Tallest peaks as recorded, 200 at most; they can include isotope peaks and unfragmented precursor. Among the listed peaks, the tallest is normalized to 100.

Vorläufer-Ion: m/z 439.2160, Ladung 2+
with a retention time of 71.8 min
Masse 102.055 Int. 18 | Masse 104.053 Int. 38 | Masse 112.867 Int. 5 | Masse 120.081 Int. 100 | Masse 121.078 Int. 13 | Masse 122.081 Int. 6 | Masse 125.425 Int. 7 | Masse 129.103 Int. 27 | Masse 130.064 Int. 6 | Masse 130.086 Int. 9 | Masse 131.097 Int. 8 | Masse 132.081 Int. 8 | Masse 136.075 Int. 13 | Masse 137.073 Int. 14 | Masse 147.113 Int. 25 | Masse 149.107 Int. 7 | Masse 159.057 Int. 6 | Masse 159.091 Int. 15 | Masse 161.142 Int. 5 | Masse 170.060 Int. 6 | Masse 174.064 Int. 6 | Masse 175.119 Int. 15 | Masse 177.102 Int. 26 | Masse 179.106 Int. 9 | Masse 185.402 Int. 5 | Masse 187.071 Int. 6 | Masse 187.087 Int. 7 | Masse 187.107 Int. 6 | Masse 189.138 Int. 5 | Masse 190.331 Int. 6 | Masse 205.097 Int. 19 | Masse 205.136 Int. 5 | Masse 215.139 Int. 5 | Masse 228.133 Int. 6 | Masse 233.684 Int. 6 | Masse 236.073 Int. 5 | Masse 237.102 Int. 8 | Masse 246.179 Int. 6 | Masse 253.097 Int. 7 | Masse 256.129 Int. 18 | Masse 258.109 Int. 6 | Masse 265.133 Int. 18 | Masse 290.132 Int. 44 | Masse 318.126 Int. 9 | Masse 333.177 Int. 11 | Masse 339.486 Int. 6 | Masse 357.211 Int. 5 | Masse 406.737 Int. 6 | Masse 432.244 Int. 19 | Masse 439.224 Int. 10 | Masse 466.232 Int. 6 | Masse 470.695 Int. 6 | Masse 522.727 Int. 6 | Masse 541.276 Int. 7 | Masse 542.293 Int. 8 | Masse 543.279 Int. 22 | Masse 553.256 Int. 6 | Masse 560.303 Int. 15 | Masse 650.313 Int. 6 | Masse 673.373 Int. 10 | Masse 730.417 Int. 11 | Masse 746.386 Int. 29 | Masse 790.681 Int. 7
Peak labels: [(290.132, "a2"), (104.053, "imm M"), (746.386, "y6"), (129.103, "y1-H2O"), (147.113, "y1"), (543.279, "y5-NH3"), (432.244, "y4"), (102.055, "imm E"), (560.303, "y5"), (159.091, "imm W"), (333.177, "y3"), (318.126, "b2"), (130.086, "y1-NH3"), (542.293, "y5-H2O")]
Best hit: MWQVGEK (confidence 98%)
Calculated monoisotopic mass: 876.4164 Da; Mass error: +1.2 ppm; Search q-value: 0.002; Measured neutral mass: 876.417 Da

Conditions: Species sampled: Physcomitrium patens. Proteins were cut into peptides with trypsin. Spectra were recorded on Q Exactive using HCD fragmentation.